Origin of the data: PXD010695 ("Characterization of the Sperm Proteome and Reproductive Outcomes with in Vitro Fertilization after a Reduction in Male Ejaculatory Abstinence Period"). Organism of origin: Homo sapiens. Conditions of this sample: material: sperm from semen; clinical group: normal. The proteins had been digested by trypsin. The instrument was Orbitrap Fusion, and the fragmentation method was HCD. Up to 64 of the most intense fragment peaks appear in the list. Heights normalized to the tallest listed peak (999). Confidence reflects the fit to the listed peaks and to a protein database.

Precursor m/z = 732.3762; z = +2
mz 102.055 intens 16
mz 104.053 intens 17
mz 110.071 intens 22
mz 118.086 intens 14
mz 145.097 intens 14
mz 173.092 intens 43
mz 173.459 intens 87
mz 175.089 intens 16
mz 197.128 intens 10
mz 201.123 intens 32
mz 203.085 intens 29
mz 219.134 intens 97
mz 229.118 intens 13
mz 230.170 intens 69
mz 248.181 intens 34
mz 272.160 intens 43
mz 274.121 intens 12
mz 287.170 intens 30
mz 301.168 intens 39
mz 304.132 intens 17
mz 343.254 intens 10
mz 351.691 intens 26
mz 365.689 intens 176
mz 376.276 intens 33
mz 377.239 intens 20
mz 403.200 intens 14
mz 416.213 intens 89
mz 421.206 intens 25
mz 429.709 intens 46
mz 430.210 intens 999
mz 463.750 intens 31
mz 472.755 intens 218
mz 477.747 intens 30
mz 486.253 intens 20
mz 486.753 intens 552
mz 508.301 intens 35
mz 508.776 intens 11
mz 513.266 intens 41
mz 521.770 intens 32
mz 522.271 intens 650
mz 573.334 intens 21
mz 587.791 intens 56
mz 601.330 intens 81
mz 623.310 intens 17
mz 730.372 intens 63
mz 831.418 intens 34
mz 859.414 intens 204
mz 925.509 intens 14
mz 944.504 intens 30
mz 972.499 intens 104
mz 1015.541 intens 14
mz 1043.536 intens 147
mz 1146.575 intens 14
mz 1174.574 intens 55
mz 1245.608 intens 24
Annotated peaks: y(1) +V at 118.086, y(2) +T at 219.134, b(1) +[TMT6plex]-F at 377.239, b(3) +SH at 601.330, b(4) +E at 730.372, b(5) +E at 859.414, b(5)++ at 430.210, b(6) +I at 972.499, b(6)++ at 486.753, b(7) +A at 1043.536, b(7)++ at 522.271, b(8) +M at 1174.574, b(8)++ at 587.791, b(9) +A at 1245.608, b(9)++ at 623.310, y(2)-H2O at 201.123, y(3)-H2O at 272.160, y(4)-H2O at 403.200, b(6)-H2O++ at 477.747, b(7)-H2O++ at 513.266, a(3) at 573.334, a(5) at 831.418, a(6) at 944.504, a(7) at 1015.541, a(8) at 1146.575, internal AT-CO at 145.097, internal AT at 173.092, internal AM-CO at 175.089, internal AM at 203.085, internal AMA at 274.121, internal MAT at 304.132, imm E at 102.055, imm M at 104.053, imm H at 110.071, cleaved tag at 230.170
Top hit: [TMT6plex]-FSHEEIAMATV
Posterior probability: 99%
Alternatives: none
Mods: a TMT 6/10/11-plex tag on the N-terminus
Formula: C62[13C]4H103N14[15N]O20S
Monoisotopic mass: 1462.7329 Da
Precursor mass error: +3.4 ppm
Intensity explained: 79%
Bonds covered: 9 of 10
Organism: Homo sapiens
Precursor neutral mass: 1462.738 Da
Residues the ladder does not order: S2-H3